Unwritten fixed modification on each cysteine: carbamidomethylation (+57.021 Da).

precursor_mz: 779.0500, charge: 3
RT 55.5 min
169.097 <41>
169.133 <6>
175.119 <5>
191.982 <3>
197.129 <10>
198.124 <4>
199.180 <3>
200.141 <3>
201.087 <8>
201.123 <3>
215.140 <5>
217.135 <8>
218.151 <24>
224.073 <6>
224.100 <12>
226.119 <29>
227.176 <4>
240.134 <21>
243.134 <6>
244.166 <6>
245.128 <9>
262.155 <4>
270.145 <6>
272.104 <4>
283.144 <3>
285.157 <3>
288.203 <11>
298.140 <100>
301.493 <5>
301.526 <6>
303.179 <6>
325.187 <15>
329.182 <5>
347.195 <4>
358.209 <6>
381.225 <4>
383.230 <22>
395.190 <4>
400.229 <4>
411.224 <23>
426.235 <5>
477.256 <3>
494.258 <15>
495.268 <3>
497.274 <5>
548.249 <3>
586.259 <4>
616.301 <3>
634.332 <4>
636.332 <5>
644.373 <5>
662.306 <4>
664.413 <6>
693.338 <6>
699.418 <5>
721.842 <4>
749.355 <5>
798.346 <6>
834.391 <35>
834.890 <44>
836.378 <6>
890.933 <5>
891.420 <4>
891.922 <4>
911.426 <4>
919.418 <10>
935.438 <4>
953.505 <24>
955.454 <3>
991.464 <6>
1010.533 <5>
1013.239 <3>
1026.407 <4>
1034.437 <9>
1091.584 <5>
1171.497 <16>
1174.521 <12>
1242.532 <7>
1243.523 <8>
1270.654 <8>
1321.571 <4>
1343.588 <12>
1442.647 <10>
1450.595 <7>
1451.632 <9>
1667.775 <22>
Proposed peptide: ASVPAEIPQVTAHDFYDFEAK
Match confidence: 0.99
Not ruled out: nothing close
Modifications: none; Formula: C107H155N25O34; Monoisotopic mass: 2334.1168 Da; Residues whose order the peaks leave open: A1-V3, P4-A5, P8-Q9, F15-D17, A20-K21
Ion assignments: y2 +AK at 218.151; y3 +E at 347.195; y4 +F at 494.258; y7 +FYD at 919.418; y8 +D at 1034.437; y9 +H at 1171.497; y9(2+) at 586.259; y10 +A at 1242.532; y11 +T at 1343.588; y12 +V at 1442.647; y12(2+) at 721.842; y14 +PQ at 1667.775; y14(2+) at 834.391; y15(2+) +I at 890.933; y16(2+) +E at 955.454; y18(3+) +PA at 693.338; b5 at 426.235; y2-18 at 200.141; y2-17 at 201.123; y3-18 at 329.182; b3-18 at 240.134; int(PAE) at 298.140; int(PQV) at 325.187; int(PAEI) at 411.224; int(PQVTA) at 497.274; int(PQVTAH) at 634.332; int(PAEIPQ) at 636.332; y14(2+) iso1 at 834.890

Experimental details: Source organism: Streptomyces peucetius subsp. caesius. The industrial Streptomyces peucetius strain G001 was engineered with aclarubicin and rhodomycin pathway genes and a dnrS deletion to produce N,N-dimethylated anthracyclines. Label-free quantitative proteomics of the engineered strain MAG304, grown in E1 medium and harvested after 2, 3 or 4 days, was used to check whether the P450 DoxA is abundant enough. Digestion was done with trypsin. Recorded with HCD fragmentation (instrument: Q Exactive HF).